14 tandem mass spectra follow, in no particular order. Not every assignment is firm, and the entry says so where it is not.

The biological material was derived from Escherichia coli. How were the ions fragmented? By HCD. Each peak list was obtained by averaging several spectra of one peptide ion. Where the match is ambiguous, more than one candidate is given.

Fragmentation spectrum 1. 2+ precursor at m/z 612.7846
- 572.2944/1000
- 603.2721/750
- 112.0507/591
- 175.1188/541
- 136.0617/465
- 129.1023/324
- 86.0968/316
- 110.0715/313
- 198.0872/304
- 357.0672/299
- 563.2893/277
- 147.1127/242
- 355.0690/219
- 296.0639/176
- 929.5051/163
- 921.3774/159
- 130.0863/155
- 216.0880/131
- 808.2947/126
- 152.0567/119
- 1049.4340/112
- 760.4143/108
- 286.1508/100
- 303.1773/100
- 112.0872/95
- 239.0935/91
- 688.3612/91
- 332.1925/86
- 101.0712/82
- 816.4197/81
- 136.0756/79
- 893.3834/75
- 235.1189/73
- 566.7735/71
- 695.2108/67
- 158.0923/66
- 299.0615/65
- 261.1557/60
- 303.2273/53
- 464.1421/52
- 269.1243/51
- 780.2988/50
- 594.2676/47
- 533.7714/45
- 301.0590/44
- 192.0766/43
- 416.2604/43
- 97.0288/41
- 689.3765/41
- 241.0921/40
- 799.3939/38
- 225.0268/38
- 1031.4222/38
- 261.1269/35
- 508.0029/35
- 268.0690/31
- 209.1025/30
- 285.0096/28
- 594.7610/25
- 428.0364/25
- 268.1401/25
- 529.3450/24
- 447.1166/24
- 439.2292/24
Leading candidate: S(+79.97)GALQEQVANK
P(correct): 99%
Formula: C47H82N15O21P
Calculated monoisotopic mass: 1223.5547 Da
Residues whose order the peaks leave open: S1-G2, E6-V8
Marked peaks: 86.10 -> L/I immonium, 101.07 -> Q immonium, 129.10 -> y_1-H2O, 130.09 -> y_1-NH3, 147.11 -> y_1, 198.09 -> b_3-H3PO4, 225.03 -> b_2, 261.16 -> y_2, 268.07 -> a_3, 296.06 -> b_3, 332.19 -> y_3, 439.23 -> b_5-H3PO4, 688.36 -> y_6, 689.38 -> y_6 13C, 799.39 -> y_7-NH3, 816.42 -> y_7, 893.38 -> b_8, 929.51 -> y_8

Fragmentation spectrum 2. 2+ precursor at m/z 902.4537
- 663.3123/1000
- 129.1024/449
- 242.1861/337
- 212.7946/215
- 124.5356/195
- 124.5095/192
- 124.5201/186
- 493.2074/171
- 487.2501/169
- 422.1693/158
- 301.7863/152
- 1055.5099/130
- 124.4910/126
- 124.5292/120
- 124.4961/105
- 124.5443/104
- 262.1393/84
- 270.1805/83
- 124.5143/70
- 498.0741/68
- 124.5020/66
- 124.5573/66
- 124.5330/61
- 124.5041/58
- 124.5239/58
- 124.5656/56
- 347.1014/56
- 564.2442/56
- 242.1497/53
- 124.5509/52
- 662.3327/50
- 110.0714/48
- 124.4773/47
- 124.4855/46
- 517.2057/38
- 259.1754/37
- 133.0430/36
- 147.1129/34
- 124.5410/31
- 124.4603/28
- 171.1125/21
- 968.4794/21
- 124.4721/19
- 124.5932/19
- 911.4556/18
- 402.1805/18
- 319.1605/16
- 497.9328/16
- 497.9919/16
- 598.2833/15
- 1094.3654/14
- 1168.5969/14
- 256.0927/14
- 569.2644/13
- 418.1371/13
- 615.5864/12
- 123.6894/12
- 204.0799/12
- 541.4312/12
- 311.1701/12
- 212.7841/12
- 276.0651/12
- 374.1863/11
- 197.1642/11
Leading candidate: VAAS(+79.97)KVLSGPQAQPAGDK
P(correct): 90%
Formula: C74H127N22O28P
Calculated monoisotopic mass: 1802.8928 Da
Residues whose order the peaks leave open: V1-A2, S4-V6, P10-Q13, P14-A15
Marked peaks: 129.10 -> y_1-H2O, 147.11 -> y_1, 171.11 -> b_2, 242.15 -> b_3, 262.14 -> y_2, 311.17 -> b_4-H3PO4, 319.16 -> y_3, 487.25 -> y_5, 598.28 -> y_6-NH3, 911.46 -> y_9, 968.48 -> y_10, 1055.51 -> y_11, 1168.60 -> y_12

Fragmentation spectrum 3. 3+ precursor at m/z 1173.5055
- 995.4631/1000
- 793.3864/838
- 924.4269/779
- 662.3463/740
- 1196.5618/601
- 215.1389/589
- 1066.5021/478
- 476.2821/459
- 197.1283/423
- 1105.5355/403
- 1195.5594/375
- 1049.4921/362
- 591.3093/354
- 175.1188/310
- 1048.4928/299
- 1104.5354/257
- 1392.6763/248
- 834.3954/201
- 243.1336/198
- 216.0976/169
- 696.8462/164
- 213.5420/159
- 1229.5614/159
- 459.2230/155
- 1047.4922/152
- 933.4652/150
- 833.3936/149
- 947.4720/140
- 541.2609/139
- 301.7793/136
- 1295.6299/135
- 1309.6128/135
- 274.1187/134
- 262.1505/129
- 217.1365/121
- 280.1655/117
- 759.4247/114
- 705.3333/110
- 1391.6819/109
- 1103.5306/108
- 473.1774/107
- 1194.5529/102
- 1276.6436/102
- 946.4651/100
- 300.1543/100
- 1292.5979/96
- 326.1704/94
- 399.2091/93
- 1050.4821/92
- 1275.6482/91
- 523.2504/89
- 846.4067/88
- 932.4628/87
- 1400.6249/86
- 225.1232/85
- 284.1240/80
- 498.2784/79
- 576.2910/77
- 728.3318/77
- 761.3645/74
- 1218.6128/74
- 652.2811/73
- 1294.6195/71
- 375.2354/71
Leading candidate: NHQLAAY(+79.97)ELTHTVTH(+79.97)NQGNYAAMMADTISR
P(correct): 30%
Not ruled out: NHQLAAYELTHT(+79.97)VTH(+79.97)NQGNYAAMMADTISR (25%); NHQLAAYELT(+79.97)HTVTH(+79.97)NQGNYAAMMADTISR (15%); NHQLAAYELTHTVT(+79.97)H(+79.97)NQGNYAAMMADTISR (15%)
The peaks do not settle the modification site.
Marked peaks for the leading candidate: 175.12 -> y_1, 197.13 -> internal LT-H2O, 215.14 -> internal LT, 225.12 -> internal EL-H2O, 243.13 -> internal EL, 262.15 -> y_2, 274.12 -> internal AAM, 375.24 -> y_3, 476.28 -> y_4, 591.31 -> y_5, 662.35 -> y_6, 793.39 -> y_7, 924.43 -> y_8, 995.46 -> y_9, 1048.49 -> y_10-H2O, 1049.49 -> y_10-H2O 13C, 1050.48 -> y_10-H2O 13C2, 1066.50 -> y_10, 1229.56 -> y_11, 1400.62 -> y_13

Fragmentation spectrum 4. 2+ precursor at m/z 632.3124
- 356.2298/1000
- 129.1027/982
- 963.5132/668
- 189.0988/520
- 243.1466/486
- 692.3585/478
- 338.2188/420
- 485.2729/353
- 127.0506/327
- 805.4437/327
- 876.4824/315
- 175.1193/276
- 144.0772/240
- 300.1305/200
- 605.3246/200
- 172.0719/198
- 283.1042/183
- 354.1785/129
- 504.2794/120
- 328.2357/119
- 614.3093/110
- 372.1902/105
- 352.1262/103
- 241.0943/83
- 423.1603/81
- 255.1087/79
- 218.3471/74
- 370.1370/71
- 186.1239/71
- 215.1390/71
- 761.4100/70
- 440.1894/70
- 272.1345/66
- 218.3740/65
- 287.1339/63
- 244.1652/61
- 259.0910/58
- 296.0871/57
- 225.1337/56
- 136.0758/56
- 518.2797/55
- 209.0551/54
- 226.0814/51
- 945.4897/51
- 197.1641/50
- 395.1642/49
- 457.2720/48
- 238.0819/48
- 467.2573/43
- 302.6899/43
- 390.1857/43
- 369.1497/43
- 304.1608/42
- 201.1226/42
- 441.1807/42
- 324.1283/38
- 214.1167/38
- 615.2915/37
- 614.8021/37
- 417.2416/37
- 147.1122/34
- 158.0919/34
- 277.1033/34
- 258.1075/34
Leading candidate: (+58.01)-NQSALSTSIER
P(correct): 99%
Formula: C50H86N16O22
Calculated monoisotopic mass: 1262.6103 Da
Residues whose order the peaks leave open: N1-Q2
Marked peaks: 158.09 -> y_1-NH3, 175.12 -> y_1, 283.10 -> b_2-H2O, 287.13 -> y_2-NH3, 304.16 -> y_2, 370.14 -> b_3-H2O, 417.24 -> y_3, 504.28 -> y_4, 605.32 -> y_5, 692.36 -> y_6, 805.44 -> y_7, 876.48 -> y_8, 963.51 -> y_9

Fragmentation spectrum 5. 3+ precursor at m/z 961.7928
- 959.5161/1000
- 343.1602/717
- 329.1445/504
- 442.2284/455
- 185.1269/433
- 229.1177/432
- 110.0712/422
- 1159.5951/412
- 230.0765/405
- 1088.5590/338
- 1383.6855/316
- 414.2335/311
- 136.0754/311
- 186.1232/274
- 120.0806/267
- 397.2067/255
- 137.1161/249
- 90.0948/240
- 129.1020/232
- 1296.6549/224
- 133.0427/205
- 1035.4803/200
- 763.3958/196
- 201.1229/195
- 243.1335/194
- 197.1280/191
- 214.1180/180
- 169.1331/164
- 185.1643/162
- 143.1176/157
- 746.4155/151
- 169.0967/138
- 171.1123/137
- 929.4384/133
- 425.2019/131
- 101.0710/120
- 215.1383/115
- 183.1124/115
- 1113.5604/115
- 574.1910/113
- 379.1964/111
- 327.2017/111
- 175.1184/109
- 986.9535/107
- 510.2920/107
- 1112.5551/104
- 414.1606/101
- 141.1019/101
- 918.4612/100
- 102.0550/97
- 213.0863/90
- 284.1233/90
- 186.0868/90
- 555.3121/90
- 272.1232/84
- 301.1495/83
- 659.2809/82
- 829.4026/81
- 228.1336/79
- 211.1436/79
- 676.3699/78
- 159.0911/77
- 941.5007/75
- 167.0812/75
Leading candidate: IDNVLVC(+57.02)PNSNC(+58.01)ISHAEPVSSSFAVR(+10.01)
P(correct): 99%
Formula: C115[13C]6H193N31[15N]4O42S2
Calculated monoisotopic mass: 2882.3566 Da
Residues whose order the peaks leave open: I1-D2, V6-C7, N9-N11, C12-I13, P18-V19, S21-V25
Marked peaks: 102.06 -> E immonium, 110.07 -> H immonium, 120.08 -> F immonium, 133.04 -> C(cam) immonium, 143.12 -> internal AV-CO, 169.13 -> internal PV-CO, 171.11 -> internal AV, 185.13 -> y_1, 186.12 -> internal NV-CO, 197.13 -> internal PV, 201.12 -> a_2, 214.12 -> internal NV, 229.12 -> b_2, 230.08 -> internal DN, 327.20 -> internal NVL, 329.14 -> internal DNV, 343.16 -> b_3, 397.21 -> internal AEPV, 414.23 -> a_4, 425.20 -> b_4-NH3, 442.23 -> b_4, 555.31 -> b_5, 574.19 -> internal PNSNC(+58.01), 676.37 -> y_6, 763.40 -> y_7, 829.40 -> y_15^2, 941.50 -> y_9-H2O, 959.52 -> y_9, 986.95 -> y_18^2, 1035.48 -> y_19^2, 1088.56 -> y_10, 1159.60 -> y_11, 1296.65 -> y_12, 1383.69 -> y_13

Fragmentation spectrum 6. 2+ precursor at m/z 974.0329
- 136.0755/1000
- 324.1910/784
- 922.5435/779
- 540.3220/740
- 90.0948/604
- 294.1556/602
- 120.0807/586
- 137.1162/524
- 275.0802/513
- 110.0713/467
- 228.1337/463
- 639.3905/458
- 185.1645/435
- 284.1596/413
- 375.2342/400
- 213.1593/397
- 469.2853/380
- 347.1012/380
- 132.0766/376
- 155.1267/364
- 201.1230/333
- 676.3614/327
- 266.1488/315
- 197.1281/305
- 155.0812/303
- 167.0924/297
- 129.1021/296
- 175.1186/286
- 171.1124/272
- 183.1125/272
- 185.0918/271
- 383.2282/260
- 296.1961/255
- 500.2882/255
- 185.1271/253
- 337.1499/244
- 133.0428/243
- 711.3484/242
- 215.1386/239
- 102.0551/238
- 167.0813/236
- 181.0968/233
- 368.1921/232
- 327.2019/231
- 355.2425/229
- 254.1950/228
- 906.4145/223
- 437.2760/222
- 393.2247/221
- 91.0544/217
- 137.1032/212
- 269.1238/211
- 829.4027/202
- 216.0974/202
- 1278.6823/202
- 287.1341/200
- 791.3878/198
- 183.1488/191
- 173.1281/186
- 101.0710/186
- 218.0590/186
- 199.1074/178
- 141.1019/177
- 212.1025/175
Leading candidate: LVDIVEPTEK(+8.01)TVDALMR(+10.01)
P(correct): 90%
Formula: C72[13C]12H145N15[15N]6O28S
Calculated monoisotopic mass: 1946.0513 Da
Residues whose order the peaks leave open: L1-V2, D3-E6, P7-D13, A14-M16
Marked peaks: 102.06 -> E immonium, 185.13 -> y_1, 185.16 -> a_2, 213.16 -> b_2, 500.29 -> y_4, 1278.68 -> y_11

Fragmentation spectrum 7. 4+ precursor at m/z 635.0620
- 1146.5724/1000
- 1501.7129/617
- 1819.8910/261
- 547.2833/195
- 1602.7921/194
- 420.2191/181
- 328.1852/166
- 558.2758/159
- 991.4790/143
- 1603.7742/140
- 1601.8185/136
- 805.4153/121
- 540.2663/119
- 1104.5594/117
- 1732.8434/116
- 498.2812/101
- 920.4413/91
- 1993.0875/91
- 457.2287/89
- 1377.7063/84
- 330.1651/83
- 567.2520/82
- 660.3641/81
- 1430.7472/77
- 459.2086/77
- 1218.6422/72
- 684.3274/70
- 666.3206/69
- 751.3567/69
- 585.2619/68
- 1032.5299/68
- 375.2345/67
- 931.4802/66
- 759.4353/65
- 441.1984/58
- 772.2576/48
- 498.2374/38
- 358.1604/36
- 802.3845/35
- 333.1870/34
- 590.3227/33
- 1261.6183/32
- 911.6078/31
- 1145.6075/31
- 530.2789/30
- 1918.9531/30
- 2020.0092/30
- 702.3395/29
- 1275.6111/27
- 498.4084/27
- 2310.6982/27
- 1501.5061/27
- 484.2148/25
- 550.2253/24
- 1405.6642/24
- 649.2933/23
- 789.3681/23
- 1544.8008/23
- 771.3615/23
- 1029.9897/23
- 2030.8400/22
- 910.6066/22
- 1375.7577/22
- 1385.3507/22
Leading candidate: NGGTATTVSM(+15.99)GNGGVLLADSGAAVSGTR
P(correct): 90%
Formula: C101H173N33O41S
Calculated monoisotopic mass: 2536.2187 Da
Residues whose order the peaks leave open: N1-V8, G13-L16, S20-A22, A23-V24, G26-R28
Marked peaks: 333.19 -> y_3, 420.22 -> y_4, 484.21 -> b_6-H2O, 585.26 -> b_7-H2O, 590.32 -> y_6, 684.33 -> b_8-H2O, 702.34 -> b_8, 771.36 -> b_9-H2O, 789.37 -> b_9, 805.42 -> y_9, 920.44 -> y_10, 991.48 -> y_11, 1104.56 -> y_12, 1430.75 -> y_16, 1544.80 -> y_17, 1601.82 -> y_18

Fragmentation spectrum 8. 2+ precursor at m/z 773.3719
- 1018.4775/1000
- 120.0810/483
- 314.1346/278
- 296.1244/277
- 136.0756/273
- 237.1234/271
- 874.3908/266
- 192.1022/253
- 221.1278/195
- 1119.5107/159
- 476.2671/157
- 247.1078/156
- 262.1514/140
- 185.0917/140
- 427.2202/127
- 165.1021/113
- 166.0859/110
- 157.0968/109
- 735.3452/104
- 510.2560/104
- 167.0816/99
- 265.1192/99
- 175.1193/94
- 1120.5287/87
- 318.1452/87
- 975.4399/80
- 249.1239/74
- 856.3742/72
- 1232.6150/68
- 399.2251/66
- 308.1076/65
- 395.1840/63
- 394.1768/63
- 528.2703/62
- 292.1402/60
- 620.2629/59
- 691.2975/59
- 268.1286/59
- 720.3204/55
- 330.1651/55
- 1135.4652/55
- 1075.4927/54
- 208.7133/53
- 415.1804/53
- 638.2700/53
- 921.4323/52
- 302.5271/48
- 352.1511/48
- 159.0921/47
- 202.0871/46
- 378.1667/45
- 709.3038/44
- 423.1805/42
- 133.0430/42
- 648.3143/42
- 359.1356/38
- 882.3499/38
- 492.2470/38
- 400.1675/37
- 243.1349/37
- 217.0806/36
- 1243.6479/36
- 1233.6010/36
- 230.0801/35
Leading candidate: PSELTPWSGDAVMR
P(correct): 99%
Formula: C67H104N18O22S
Calculated monoisotopic mass: 1544.7293 Da
Residues whose order the peaks leave open: P1-S2, G9-D10, A11-M13
Marked peaks: 157.10 -> a_2, 159.09 -> W immonium, 167.08 -> b_2-H2O, 175.12 -> y_1, 185.09 -> b_2, 217.08 -> internal SE, 243.13 -> internal EL, 296.12 -> b_3-H2O, 314.13 -> b_3, 330.17 -> internal SEL, 399.23 -> a_4, 427.22 -> b_4, 476.27 -> y_4, 510.26 -> b_5-H2O, 528.27 -> b_5, 648.31 -> y_6, 735.35 -> y_7, 921.43 -> y_8, 1018.48 -> y_9, 1119.51 -> y_10, 1120.53 -> y_10 13C, 1232.62 -> y_11, 1233.60 -> y_11 13C

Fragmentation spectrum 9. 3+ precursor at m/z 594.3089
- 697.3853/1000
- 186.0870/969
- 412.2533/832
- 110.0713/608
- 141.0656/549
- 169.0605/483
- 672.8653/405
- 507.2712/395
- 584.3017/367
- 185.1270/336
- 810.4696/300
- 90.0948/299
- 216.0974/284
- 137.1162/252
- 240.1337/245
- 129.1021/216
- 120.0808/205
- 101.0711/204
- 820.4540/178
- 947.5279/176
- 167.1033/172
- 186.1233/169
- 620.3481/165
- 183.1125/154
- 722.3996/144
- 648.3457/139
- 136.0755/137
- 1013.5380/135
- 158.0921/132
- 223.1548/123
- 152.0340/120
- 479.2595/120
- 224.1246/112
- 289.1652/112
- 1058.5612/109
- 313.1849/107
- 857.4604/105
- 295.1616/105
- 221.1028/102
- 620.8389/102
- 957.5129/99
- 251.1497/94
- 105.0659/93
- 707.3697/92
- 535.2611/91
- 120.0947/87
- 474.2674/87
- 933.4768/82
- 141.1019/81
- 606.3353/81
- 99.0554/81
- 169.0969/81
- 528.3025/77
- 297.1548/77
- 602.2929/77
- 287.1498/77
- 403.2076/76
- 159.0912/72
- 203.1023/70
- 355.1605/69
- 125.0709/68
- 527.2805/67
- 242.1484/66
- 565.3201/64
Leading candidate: ANVSQVM(+57.02)HIIGDVAGR(+57.02)
P(correct): 40%
Not ruled out: ANVSQVMH(+57.02)IIGDVAGR(+57.02) (20%)
The peaks do not settle the modification site.
Marked peaks for the leading candidate: 101.07 -> Q immonium, 110.07 -> H immonium, 158.09 -> a_2, 169.06 -> b_2-NH3, 186.09 -> b_2, 289.17 -> y_2, 355.16 -> b_4-NH3, 857.46 -> y_8

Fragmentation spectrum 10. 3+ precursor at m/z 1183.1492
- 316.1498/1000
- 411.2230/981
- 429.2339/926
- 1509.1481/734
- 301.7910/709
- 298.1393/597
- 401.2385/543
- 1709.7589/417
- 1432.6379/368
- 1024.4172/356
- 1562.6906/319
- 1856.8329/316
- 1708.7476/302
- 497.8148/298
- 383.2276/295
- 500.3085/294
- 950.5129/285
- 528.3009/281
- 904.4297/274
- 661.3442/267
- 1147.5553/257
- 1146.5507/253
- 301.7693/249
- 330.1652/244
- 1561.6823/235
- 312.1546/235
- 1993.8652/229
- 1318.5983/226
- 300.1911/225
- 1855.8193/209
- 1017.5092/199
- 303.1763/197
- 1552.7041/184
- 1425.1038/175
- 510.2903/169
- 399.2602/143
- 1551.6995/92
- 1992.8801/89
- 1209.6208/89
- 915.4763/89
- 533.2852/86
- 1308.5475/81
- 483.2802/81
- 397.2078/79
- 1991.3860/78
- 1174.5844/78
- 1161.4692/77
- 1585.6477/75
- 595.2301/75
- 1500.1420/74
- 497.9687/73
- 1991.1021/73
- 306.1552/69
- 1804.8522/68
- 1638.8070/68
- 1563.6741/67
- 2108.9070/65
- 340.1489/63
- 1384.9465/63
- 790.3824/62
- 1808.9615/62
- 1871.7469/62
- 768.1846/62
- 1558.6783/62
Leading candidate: ESLVPAH(+79.97)CEGGS(+79.97)IDHFFENGDELNEQMVQR
P(correct): 98%
Formula: C143H217N41O57P2S2
Calculated monoisotopic mass: 3546.4259 Da
Residues whose order the peaks leave open: E1-L3, P5-D14, G20-D21, M27-V28, Q29-R30
Marked peaks: 300.19 -> internal SLV, 303.18 -> y_2, 312.15 -> b_3-H2O, 330.17 -> b_3, 401.24 -> a_4, 411.22 -> b_4-H2O, 429.23 -> b_4, 533.29 -> y_4, 661.34 -> y_5, 790.38 -> y_6, 904.43 -> y_7, 1017.51 -> y_8, 1146.55 -> y_9, 1147.56 -> y_9 13C, 1318.60 -> y_11, 1432.64 -> y_12, 1561.68 -> y_13, 1562.69 -> y_13 13C, 1563.67 -> y_13 13C2, 1708.75 -> y_14, 1709.76 -> y_14 13C, 1855.82 -> y_15, 1856.83 -> y_15 13C, 1992.88 -> y_16

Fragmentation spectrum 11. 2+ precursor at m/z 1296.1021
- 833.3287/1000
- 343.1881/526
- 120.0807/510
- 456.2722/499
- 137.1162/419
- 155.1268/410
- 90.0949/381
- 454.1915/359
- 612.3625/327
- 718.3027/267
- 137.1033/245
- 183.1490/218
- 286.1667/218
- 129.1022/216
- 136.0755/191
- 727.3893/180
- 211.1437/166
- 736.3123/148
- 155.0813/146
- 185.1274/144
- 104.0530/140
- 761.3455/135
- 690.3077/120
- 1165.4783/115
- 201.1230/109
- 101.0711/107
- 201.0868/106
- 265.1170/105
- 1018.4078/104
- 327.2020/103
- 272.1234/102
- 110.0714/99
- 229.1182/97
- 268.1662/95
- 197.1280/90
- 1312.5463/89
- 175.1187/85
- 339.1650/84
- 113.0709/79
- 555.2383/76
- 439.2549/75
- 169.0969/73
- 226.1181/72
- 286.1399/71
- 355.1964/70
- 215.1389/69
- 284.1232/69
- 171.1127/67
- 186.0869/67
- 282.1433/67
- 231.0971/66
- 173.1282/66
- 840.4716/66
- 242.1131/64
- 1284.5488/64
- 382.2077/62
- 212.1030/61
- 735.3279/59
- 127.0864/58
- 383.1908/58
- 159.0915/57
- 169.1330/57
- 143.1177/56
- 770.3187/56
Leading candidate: DRGDTYN(+0.98)GQ(+0.98)FFTSGPLIDGVLGMK(+0.98)
P(correct): 55%
Marked peaks: 104.05 -> M immonium, 120.08 -> F immonium, 136.08 -> Y immonium, 690.31 -> b_6-H2O

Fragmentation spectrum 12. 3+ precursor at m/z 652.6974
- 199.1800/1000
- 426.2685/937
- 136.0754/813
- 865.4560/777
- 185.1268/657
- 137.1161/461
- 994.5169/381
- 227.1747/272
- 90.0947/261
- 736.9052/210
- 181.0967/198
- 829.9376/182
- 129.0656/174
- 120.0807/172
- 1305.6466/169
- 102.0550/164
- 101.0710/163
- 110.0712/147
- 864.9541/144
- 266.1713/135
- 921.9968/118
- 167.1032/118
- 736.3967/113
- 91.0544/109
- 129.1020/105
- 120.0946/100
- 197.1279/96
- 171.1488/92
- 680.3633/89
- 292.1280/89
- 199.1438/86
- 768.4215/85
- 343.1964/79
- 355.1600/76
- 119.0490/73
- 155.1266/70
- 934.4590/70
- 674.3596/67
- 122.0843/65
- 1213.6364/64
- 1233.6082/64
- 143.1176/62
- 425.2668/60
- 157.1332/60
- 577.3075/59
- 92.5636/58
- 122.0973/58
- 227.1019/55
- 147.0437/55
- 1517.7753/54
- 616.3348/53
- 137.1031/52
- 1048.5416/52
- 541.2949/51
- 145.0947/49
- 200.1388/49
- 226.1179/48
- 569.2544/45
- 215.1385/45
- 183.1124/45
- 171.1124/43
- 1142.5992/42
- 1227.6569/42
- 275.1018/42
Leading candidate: IIAGEIQAR(+10.01)PEQVDAAVR(+10.01)
P(correct): 99%
Formula: C71[13C]12H142N18[15N]8O27
Calculated monoisotopic mass: 1955.0703 Da
Residues whose order the peaks leave open: G4-E5, A8-R9, P10-E11, Q12-V13, A15-V17
Marked peaks: 101.07 -> Q immonium, 102.06 -> E immonium, 129.07 -> internal AG, 143.12 -> internal AV-CO, 171.11 -> internal AV, 185.13 -> y_1, 199.18 -> a_2, 227.10 -> internal PE, 227.17 -> b_2, 355.16 -> internal PEQ, 426.27 -> y_4, 541.29 -> y_5, 569.25 -> internal PEQVD, 577.31 -> y_16^3, 616.33 -> y_11^2, 680.36 -> y_12^2, 736.91 -> y_13^2, 768.42 -> y_7, 829.94 -> y_15^2, 865.46 -> y_16^2, 922.00 -> y_17^2, 994.52 -> y_9

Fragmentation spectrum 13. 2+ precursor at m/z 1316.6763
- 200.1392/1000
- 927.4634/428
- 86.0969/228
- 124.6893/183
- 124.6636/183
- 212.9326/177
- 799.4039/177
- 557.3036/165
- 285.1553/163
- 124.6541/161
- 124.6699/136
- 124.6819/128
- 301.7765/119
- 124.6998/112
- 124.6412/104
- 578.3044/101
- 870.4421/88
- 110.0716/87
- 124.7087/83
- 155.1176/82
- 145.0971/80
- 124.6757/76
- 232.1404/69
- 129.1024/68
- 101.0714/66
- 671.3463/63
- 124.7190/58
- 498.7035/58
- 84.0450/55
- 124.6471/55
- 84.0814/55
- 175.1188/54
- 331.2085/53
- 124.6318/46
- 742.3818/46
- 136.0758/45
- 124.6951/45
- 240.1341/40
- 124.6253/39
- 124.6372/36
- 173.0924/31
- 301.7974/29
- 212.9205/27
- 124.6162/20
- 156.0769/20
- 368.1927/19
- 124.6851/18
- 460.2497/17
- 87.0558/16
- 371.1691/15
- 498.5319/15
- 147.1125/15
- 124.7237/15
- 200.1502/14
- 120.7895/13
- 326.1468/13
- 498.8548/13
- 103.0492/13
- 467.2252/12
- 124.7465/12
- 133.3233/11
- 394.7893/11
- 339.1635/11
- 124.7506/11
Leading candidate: TAVGQTIQIGSGIT(+79.97)KGLGAGANPEVGR
P(correct): 65%
Not ruled out: TAVGQTIQIGS(+79.97)GITKGLGAGANPEVGR (10%); T(+79.97)AVGQTIQIGSGITKGLGAGANPEVGR (5%); TAVGQT(+79.97)IQIGSGITKGLGAGANPEVGR (5%)
The peaks do not settle the modification site.
Marked peaks for the leading candidate: 84.05 -> E-H2O immonium, 84.08 -> K-NH3 immonium, 86.10 -> L/I immonium, 87.06 -> N immonium, 101.07 -> Q immonium, 145.10 -> a_2, 173.09 -> b_2, 175.12 -> y_1, 232.14 -> y_2, 285.16 -> internal VGQ, 331.21 -> y_3, 460.25 -> y_4, 557.30 -> y_5, 742.38 -> y_7, 870.44 -> y_9, 927.46 -> y_10

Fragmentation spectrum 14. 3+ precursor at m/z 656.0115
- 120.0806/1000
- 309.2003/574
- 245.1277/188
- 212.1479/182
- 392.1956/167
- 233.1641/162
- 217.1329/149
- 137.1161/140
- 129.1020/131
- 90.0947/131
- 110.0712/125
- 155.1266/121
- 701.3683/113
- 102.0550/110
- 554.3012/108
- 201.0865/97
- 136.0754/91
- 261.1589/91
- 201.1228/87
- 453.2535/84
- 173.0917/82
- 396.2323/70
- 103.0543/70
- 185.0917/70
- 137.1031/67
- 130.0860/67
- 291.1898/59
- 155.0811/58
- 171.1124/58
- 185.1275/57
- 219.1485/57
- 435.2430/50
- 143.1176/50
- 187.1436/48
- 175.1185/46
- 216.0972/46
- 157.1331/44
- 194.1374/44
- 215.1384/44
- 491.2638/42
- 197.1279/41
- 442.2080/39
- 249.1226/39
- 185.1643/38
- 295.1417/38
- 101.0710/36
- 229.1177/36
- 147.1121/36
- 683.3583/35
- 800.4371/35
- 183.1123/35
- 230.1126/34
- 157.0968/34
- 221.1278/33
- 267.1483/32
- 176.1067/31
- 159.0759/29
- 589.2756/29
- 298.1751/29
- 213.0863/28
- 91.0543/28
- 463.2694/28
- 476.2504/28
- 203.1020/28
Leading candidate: FLSQPFFVAEVFTGSPGK(+8.01)
P(correct): 99%
Formula: C89[13C]6H136N18[15N]2O25
Calculated monoisotopic mass: 1965.0127 Da
Residues whose order the peaks leave open: F1-L2, S3-Q4, P5-E10
Marked peaks: 101.07 -> Q immonium, 102.06 -> E immonium, 120.08 -> F immonium, 137.12 -> y_1-H2O, 143.12 -> internal VA-CO, 155.08 -> internal PG, 155.13 -> y_1, 157.10 -> internal SP-CO, 159.08 -> internal TG, 171.11 -> internal VA, 173.09 -> internal AE-CO, 183.11 -> internal LS-H2O, 185.09 -> internal SP, 194.14 -> y_2-H2O, 201.09 -> internal AE, 201.12 -> internal LS, 212.15 -> y_2, 216.10 -> internal SQ, 217.13 -> internal PF-CO, 221.13 -> internal FT-CO, 229.12 -> internal EV, 233.16 -> a_2, 245.13 -> internal PF, 249.12 -> internal FT, 261.16 -> b_2, 267.15 -> internal FF-CO, 291.19 -> y_3-H2O, 295.14 -> internal FF, 309.20 -> y_3, 392.20 -> internal PFF, 396.23 -> y_4, 435.24 -> y_5-H2O, 453.25 -> y_5, 476.25 -> b_4, 491.26 -> internal PFFV, 554.30 -> y_6, 683.36 -> y_7-H2O, 701.37 -> y_7, 800.44 -> y_8